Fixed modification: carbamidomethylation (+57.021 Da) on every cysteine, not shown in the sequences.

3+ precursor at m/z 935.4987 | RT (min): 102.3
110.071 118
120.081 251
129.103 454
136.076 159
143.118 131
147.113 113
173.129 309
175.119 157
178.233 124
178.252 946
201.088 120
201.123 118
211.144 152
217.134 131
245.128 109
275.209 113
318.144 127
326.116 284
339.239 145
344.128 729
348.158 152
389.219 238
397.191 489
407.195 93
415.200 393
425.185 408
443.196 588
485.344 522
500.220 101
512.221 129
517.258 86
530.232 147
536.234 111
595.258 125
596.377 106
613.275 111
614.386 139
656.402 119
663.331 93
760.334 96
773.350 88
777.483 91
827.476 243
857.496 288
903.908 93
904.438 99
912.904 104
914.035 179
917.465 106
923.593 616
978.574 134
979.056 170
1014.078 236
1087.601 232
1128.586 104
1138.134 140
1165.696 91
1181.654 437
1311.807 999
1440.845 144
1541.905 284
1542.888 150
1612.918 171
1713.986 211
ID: (pyro)-QMTVSTFAEITATEPYKPLVEPLKK
Confidence: secure
Calculated mass: 2803.4718 Da
Precursor error: +0.9 ppm
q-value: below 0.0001
Source protein: Large ribosomal subunit protein uL2 (rplB, Q2RFQ0)
Protein positions: 15-39
Organism: Moorella thermoacetica
Precursor neutral mass: 2803.474 Da
Fragment assignments:
- y11, 1311.807
- b3, 344.128
- y8, 923.593
- b4, 443.196
- y4, 485.344
- y1-H2O, 129.103
- y21^2, 1181.654
- b4-H2O, 425.185
- a4, 415.200
- TV-CO internal, 173.129
- y15^2, 857.496
- y13, 1541.905
- b3-H2O, 326.116
- imm. F, 120.081
- PYK internal, 389.219
- y18^2, 1014.078
- y19^2, 1087.601
- y15, 1713.986
- y16^2, 914.035
- y14, 1612.918
- imm. Y, 136.076
- FAE internal, 348.158
- PL internal, 211.144
- b5, 530.232
- KPL internal, 339.239
- y12, 1440.845
- y20^2, 1138.134
- y5, 614.386
- y17^2, 978.574
- b5-H2O, 512.221
- AE internal, 201.088
- y11^2, 656.402
- TV internal, 201.123
- y1, 147.113
- y2, 275.209
- b6-H2O, 613.275
- y5-H2O, 596.377
- b7-H2O, 760.334
- STFA internal, 407.195

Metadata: The sample analysed here came from Moorella thermoacetica ATCC 39073. Recorded for this sample: strain: ATCC 39073. Digested with trypsin. Instrument used: Orbitrap Fusion Lumos. Fragmentation used: HCD.